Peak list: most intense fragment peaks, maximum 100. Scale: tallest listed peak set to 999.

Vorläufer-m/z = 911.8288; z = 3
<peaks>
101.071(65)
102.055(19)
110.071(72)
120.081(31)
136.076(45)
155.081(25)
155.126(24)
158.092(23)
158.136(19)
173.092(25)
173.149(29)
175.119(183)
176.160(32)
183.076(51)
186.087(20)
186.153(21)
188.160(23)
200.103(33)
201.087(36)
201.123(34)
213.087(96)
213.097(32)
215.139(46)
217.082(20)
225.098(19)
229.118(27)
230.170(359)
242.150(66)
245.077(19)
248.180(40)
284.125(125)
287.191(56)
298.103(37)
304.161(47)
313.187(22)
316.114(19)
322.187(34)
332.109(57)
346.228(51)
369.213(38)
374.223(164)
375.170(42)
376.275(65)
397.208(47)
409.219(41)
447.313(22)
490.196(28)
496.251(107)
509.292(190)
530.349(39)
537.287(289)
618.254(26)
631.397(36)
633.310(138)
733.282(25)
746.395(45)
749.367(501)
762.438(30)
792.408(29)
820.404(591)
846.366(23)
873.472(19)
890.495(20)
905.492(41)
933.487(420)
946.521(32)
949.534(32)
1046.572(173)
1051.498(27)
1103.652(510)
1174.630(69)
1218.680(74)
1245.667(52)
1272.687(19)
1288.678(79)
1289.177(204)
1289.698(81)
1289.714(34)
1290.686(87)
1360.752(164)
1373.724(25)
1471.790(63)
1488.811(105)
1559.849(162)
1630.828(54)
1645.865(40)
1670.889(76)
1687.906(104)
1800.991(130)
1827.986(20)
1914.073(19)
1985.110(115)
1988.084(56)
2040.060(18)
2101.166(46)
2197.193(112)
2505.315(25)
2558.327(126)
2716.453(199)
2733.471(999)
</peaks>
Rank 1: [+229.1629]-GSYPDAILQAQAADK[+229.1629]IHSSFR
Reliability: near certain
Molecular formula: C116[13C]8H195N31[15N]2O36
Theoretical neutral mass: 2732.4652 Da
Precursor error: -0.2 ppm
Bonds covered: 19 of 20
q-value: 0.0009
Protein: Plasminogen activator inhibitor 2 (SERPINB2, P05120)
Protein positions: 88-108
Stretches of unproven order: P4-D5
Peak identities: 101.071 imm Q | 110.071 imm H | 120.081 imm F | 136.076 imm Y | 158.092 y1-NH3 | 175.119 y1 | 200.103 internal QA | 213.087 internal PD | 225.098 internal HS | 230.170 cleaved tag | 242.150 internal LQ | 284.125 internal PDA | 287.191 b1 | 313.187 internal LQA | 322.187 y2 | 346.228 a2 | 374.223 b2 | 397.208 internal PDAI | 409.219 y3 | 496.251 y4 | 509.292 a3 | 537.287 b3 | 633.310 y5 | 746.395 y6 | 749.367 b5 | 792.408 a6 | 820.404 b6 | 905.492 a7 | 933.487 b7 | 1046.572 b8 | 1103.652 y7 | 1174.630 b9 | 1218.680 y8 | 1245.667 b10 | 1272.687 y9-NH3 | 1289.714 y9 | 1360.752 y10 | 1373.724 b11 | 1471.790 y11-NH3 | 1488.811 y11 | 1559.849 y12 | 1630.828 b14 | 1670.889 y13-NH3 | 1687.906 y13 | 1800.991 y14 | 1914.073 y15 | 1985.110 y16 | 1988.084 b15 | 2101.166 b16 | 2197.193 y18 | 2733.471 parent

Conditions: The sample originates from Homo sapiens. Experimental condition: material: esophageal biopsy; multiplexed: Barrett's esophagus, paired adjacent normal and non-Barrett's control biopsies. Proteolysis was carried out with trypsin. Instrument of acquisition: Q Exactive HF-X. Fragments with a clear isotope pattern were recalculated as singly charged ions.